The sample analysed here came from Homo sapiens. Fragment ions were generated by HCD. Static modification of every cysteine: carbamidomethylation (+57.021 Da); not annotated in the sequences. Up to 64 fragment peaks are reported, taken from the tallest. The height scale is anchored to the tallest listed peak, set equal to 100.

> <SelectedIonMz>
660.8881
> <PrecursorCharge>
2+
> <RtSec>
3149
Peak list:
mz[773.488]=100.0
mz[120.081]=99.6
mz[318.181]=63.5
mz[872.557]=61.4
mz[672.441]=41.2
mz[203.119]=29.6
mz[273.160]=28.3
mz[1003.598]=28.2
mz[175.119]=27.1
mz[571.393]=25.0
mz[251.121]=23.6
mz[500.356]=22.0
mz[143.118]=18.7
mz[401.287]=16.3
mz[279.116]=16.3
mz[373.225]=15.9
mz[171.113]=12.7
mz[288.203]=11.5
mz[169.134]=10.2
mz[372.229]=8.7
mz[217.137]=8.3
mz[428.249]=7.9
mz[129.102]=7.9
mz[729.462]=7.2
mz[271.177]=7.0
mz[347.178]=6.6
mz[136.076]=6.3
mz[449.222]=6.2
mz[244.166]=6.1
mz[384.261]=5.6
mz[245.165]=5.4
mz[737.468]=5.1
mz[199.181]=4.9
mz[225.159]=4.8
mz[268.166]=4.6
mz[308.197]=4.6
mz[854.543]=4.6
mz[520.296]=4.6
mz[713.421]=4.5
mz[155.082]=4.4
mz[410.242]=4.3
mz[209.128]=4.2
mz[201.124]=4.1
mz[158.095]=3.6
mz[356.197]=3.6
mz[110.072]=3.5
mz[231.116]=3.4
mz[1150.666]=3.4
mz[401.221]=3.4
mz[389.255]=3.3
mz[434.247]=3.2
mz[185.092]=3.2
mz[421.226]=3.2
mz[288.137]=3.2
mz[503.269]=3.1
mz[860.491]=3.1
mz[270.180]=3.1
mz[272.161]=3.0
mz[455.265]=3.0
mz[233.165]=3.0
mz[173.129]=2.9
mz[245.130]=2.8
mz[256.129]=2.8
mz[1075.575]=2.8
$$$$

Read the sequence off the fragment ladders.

The precursor ion at m/z 660.8881 carries charge 2+, so its neutral mass is 1319.762 Da.

y ladder from the C-terminus, baseline water + proton = 19.018:
y1 175.119: +156.101 = R
y2 288.203: +113.084 = L/I
y3 401.287: +113.084 = L/I
y4 500.356: +99.069 = V
y5 571.393: +71.037 = A
y6 672.441: +101.048 = T
y7 773.488: +101.047 = T
y8 872.557: +99.069 = V
y9 1003.598: +131.041 = M
y10 1150.666: +147.068 = F
MH+ minus the last y ion: 170.10 = a mass that would fit A + V, or G + L/I

b ladder (N-terminus first), start = proton (1.007):
b2 171.113: +170.106 = a mass that would fit A + V, or G + L/I
b3 318.181: +147.068 = F
b4 449.222: +131.041 = M

What the steps support is [170.106]FMVTTAVLLR; they leave the rest open. Any L could be I.

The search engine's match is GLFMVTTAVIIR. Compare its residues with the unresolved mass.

170.106: GL, 170.106 by calculation
The peptide's calculated mass is 1319.764 Da.

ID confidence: confident, 99%
Labelled peaks:
175.119  y1+
288.203  y2+
401.287  y3+
500.356  y4+
571.393  y5+
672.441  y6+
773.488  y7+
872.557  y8+
1003.598  y9+
1150.666  y10+
171.113  b2+
318.181  b3+
449.222  b4+
158.095  y1-NH3+
271.177  y2-NH3+
384.261  y3-NH3+
854.543  y8-H2O+
143.118  a2+
421.226  a4+
173.129  int(VT-CO)
201.124  int(VT)
231.116  int(MV)
251.121  int(FM-CO)
272.161  int(TAV)
279.116  int(FM)
120.081  immonium F